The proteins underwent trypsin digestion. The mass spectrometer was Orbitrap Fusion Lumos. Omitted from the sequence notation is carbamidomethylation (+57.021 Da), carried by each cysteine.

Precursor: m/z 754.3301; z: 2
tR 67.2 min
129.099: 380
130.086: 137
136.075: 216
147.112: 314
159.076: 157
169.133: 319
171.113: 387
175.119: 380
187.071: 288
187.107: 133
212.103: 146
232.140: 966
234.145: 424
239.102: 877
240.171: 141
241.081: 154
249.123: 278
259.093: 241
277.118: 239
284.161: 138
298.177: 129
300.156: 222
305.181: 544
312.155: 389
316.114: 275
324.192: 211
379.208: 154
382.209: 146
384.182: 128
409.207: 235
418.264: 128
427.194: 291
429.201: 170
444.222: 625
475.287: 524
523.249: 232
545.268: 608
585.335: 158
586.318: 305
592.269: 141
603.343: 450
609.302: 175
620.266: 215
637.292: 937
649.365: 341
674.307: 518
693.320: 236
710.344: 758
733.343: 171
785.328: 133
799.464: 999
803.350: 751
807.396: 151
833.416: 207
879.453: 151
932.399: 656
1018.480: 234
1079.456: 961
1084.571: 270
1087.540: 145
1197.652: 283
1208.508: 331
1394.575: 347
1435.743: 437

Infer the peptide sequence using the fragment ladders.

Precursor: m/z 754.3301; charge: 2+; neutral mass: 1506.646 Da.

We read the y series from the C-terminus, starting from water plus a proton (19.018):
y1 175.119: +156.101 = R
y2 232.140: +57.021 = G
y4 444.222: +212.082 = a gap that may be D + P (this step gives no order)
y5 545.268: +101.046 = T
y6 674.307: +129.039 = E
y7 803.350: +129.043 = E
y8 932.399: +129.049 = E
y9 1079.456: +147.057 = F
y10 1208.508: +129.052 = E
y? 1394.575: +186.067 = a gap that may be W, or A + D, or E + G (this step gives no order)
Last y ion to whole peptide (MH+): 113.08 = L/I

b-ion ladder, read starting at the N-terminus, from a single proton (1.007):
b2 171.113: +170.106 = a gap that may be A + V, or G + L/I (this step gives no order)
b3 300.156: +129.043 = E
b4 429.201: +129.045 = E

b 171.113 plus y 1394.575 differs from the neutral mass plus two protons by 57.03 = G

From these steps alone: LGEEFEEET<212.082>GR. Leu and Ile weigh the same, so both are written L.

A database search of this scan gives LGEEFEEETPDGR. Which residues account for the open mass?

Gap 212.082 -> PD (212.080)
Peptide mass: 1506.647 Da (calculated).

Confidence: high
Ions assigned:
  171.11 b(2)
  175.12 y(1)
  232.14 y(2)
  300.16 b(3)
  316.11 int(GEE)
  427.19 y(4)-17
  429.20 b(4)
  444.22 y(4)
  545.27 y(5)
  674.31 y(6)
  803.35 y(7)
  932.40 y(8)
  1079.46 y(9)
  1208.51 y(10)
  1394.58 y(12)